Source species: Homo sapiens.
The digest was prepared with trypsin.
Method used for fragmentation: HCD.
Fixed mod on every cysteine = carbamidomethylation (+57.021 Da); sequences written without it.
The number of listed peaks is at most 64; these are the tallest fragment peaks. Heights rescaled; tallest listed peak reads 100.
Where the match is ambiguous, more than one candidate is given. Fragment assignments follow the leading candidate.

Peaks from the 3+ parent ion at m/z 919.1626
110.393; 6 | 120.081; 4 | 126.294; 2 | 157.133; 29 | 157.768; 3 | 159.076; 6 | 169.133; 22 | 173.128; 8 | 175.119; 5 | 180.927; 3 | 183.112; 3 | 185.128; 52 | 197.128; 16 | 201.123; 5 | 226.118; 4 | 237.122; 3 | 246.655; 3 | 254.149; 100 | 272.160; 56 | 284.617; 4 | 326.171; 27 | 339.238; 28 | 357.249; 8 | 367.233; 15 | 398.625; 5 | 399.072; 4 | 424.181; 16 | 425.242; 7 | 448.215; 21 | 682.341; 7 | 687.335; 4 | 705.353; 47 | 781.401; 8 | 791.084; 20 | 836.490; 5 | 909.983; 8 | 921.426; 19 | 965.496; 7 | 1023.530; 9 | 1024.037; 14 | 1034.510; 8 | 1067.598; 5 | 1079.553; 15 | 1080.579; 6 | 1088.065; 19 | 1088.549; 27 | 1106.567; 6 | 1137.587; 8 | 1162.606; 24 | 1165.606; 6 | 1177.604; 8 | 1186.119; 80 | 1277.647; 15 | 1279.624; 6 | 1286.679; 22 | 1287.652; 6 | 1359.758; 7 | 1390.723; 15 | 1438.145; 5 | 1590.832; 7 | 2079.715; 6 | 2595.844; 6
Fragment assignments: y1 (175.119), y4 (448.215), y6 (705.353), y8 (921.426), y9 (1034.510), y10 (1162.606), y12 (1390.723), y14 (1590.832), y16²⁺ (909.983), y18²⁺ (1023.530), y19²⁺ (1088.065), y20²⁺ (1137.587), y21²⁺ (1186.119), b2 (185.128), b3 (272.160), y6-H2O (687.335), y17-NH3²⁺ (965.496), y19-NH3²⁺ (1079.553), y21-NH3²⁺ (1177.604), b3-H2O (254.149), b4-H2O (367.233), a2 (157.133), int AS (159.076), int PV-CO (169.133), int SL-CO (173.128), int SL-H2O (183.112), int PV (197.128), int SL (201.123), int PVE (326.171), int PVEV (425.242), int PVEVQE (682.341), y18²⁺ M+1 (1024.037)
Candidate peptides:
  IASLPVEVQEVSLLDKITDKESGER	confident
Chemical formula: C119H203N31O43
Precursor mass error: +0.3 ppm
Matched intensity: 73%
Bonds covered: 15 of 24
Protein match: Regulation of nuclear pre-mRNA domain-containing protein 1A (RPRD1A, Q96P16)
Residues: 187-211
Neutral mass: 2754.466 Da